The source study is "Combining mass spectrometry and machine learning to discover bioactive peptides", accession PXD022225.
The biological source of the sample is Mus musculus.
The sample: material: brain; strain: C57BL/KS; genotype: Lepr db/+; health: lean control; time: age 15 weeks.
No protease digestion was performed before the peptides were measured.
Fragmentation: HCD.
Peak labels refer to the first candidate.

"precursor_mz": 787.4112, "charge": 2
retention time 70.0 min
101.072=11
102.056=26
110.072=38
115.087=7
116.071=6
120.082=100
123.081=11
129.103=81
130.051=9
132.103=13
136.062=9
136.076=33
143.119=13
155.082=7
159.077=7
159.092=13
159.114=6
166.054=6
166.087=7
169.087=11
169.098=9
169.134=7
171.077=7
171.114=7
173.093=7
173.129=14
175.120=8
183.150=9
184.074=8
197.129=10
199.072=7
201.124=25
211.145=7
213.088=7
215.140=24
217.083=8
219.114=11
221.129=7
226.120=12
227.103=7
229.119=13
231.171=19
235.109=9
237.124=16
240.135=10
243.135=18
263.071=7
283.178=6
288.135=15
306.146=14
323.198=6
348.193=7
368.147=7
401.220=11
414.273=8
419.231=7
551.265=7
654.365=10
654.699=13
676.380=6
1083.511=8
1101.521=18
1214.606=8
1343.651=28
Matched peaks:
m/z 132.103: y1 +L
m/z 231.171: y2 +V
m/z 243.135: b2 +EL
m/z 1101.521: b10
m/z 551.265: b10²⁺
m/z 1214.606: b11 +L
m/z 1343.651: b12 +E
m/z 1083.511: b10-H2O
m/z 102.056: a1
m/z 215.140: a2
Leading candidate: ELSENRISGDLEVL - 0.90
Precursor mass error: +5.3 ppm
Intensity explained: 19%
Cleavages seen: 5 of 13
Order taken from the database: E1-L2, S3-D10